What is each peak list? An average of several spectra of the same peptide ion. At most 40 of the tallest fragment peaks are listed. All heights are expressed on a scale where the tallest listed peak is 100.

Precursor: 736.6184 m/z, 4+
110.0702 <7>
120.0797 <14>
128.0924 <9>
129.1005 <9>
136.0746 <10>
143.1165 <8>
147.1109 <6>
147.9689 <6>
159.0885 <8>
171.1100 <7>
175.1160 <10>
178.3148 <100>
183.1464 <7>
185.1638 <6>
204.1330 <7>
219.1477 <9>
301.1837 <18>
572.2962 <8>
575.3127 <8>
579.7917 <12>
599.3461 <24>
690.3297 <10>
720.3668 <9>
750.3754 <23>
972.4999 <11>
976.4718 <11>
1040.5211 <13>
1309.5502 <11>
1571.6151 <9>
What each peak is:
* 110.0702 = Imm-H
* 120.0797 = Imm-F
* 129.1005 = y1-18
* 147.1109 = y1
* 301.1837 = y3-18
* 575.3127 = y6
* 579.7917 = b11-18(2+)
* 690.3297 = y7
* 750.3754 = b7
* 976.4718 = y10
* 1309.5502 = y13
Assignment: QVHASINPVETLFVVDAM[+15.9949]TGQDAANTAK
Assignment confidence: 0.60
Not ruled out: other (0.40)

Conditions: Species: Escherichia coli. Precursor fragmentation: HCD.